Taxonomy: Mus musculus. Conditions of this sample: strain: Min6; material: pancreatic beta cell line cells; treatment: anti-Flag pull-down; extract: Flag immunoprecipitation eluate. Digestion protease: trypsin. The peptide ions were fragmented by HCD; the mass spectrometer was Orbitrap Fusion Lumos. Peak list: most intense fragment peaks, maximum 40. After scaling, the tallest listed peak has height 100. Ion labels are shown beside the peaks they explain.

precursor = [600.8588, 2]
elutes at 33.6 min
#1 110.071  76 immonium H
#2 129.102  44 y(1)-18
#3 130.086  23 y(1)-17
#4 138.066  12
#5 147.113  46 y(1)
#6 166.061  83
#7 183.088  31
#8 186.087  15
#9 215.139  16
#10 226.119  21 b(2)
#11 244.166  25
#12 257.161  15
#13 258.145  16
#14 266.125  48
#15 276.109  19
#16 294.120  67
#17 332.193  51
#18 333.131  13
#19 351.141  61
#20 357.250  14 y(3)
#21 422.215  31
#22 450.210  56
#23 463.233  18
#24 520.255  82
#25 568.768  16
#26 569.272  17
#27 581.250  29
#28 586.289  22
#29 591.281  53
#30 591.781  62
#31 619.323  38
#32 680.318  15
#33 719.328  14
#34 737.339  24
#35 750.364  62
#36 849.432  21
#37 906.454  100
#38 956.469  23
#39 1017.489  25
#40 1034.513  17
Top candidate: PQVHTPIAPIK, probability 30%